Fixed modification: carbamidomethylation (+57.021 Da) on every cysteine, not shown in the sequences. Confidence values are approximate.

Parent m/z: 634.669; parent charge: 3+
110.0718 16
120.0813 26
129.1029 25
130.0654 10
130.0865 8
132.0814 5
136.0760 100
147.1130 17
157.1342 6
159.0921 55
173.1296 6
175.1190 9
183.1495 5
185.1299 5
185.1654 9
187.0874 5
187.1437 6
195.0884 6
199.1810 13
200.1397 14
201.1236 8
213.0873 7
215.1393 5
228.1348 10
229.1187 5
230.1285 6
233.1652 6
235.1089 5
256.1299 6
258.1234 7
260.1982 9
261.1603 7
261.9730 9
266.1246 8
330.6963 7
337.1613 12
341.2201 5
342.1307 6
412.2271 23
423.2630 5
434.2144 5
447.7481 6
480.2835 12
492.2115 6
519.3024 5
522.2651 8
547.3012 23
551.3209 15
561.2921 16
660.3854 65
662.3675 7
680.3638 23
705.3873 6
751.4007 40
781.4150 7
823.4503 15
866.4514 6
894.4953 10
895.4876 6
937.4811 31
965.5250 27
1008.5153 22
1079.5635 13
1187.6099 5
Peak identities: 147.11: y1 +K | 260.20: y2 +I | 423.26: y3 +Y | 480.28: y4 +G | 551.32: y5 +A | 680.36: y6 +E | 751.40: y7 +A | 937.48: y8 +W | 1008.52: y9 +A | 1079.56: y10 +A | 195.09: b2 +GH | 266.12: b3 +A | 337.16: b4 +A | 434.21: b5 +P | 547.30: b6 +I | 660.39: b7 +L | 330.70: b7++ | 823.45: b8 +Y | 412.23: b8++ | 894.50: b9 +A | 447.75: b9++ | 965.53: b10 +A | 129.10: y1-H2O | 130.09: y1-NH3 | 519.30: a6 | 230.13: int(AW-CO) | 235.11: int(YA) | 258.12: int(AW) | 110.07: imm H | 136.08: imm Y | 159.09: imm W
Best match: GHAAPILYAAWAEAGYIK
How sure: 99%
Runners-up: none in contention
Molecular formula: C91H132N22O23 | Monoisotopic mass: 1900.9836 Da | Bond coverage: 16 of 17 | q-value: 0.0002 | Stretches of unproven order: G1-H2

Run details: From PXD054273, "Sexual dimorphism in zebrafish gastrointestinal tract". Organism: Danio rerio. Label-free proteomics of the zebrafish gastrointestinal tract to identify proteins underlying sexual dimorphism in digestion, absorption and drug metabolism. Protease: trypsin. The instrument was Q Exactive HF, and the fragmentation method was HCD.